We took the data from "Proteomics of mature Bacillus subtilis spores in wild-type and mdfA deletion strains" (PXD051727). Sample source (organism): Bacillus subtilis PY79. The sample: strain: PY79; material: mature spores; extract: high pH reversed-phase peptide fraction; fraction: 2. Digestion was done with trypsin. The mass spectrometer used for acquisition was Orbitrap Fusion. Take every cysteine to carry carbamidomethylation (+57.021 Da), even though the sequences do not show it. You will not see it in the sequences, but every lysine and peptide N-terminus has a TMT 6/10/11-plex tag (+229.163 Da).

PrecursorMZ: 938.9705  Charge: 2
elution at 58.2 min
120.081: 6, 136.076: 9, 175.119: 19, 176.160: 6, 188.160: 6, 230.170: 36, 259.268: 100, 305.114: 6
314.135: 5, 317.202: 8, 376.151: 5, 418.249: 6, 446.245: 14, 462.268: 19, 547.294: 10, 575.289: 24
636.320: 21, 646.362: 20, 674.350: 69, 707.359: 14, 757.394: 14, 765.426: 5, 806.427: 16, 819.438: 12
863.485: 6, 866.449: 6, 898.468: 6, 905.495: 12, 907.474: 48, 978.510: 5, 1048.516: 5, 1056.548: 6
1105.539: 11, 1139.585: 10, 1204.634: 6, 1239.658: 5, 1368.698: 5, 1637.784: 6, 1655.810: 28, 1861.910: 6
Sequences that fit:
  SEEVM(+15.99)YQGVLSYAR | 99%
PTMs: oxidation on M5
Chemical formula: C79[13C]4H130N19[15N]O27S
Monoisotopic mass: 1875.9240 Da
Bonds covered: 7 of 13
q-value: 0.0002
Organism: Bacillus subtilis
Order not fixed by the main ion series: Y6-Q7, G8-A13
Peak labels:
674.350,b4
230.170,cleaved tag
575.289,b3
646.362,a4
175.119,y1
757.394,b5-CH4SO
446.245,b2
1105.539,b8-CH4SO
547.294,a3
1139.585,y10-CH4SO
136.076,imm Y
317.202,b1
418.249,a2
1056.548,y9
1048.516,b7-CH4SO
765.426,y7